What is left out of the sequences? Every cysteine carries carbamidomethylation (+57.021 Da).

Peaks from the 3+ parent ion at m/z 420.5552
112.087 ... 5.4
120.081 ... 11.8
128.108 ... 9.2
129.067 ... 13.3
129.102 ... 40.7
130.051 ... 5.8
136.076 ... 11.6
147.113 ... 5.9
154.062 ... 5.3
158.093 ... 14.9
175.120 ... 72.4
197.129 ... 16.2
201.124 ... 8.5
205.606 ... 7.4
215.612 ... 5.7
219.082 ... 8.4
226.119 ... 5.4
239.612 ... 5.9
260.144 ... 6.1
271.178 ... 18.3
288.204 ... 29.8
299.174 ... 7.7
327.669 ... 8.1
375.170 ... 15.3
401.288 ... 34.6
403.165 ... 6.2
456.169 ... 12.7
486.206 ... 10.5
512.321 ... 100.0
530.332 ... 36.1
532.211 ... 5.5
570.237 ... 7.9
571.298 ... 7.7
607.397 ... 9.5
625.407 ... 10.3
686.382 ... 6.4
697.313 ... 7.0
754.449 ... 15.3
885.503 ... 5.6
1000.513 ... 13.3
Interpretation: MKDMELE(-18.01)LLR (0.60); alternatively MKDME(-18.01)LELLR (0.20)
The site of the modification is ambiguous.
Precursor neutral mass: 1258.644 Da
Explained peaks (best match):
175.120	y1
288.204	y2
401.288	y3
512.321	y4
625.407	y5
754.449	y6
1000.513	y8
260.144	b2
375.170	b3
158.093	y1-NH3
271.178	y2-NH3
607.397	y5-H2O
112.087	immonium R-NH3

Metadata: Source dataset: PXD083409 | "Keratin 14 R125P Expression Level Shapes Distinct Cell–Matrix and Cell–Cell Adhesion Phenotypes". The sample was obtained from Homo sapiens. Experimental condition: material: integrin adhesion complexes from keratinocytes; time: 72 h culture; extract: DTBP-crosslinked integrin adhesion complex isolation, in-gel trypsin digestion. Digested with trypsin. The instrument in this experiment was Q Exactive HF.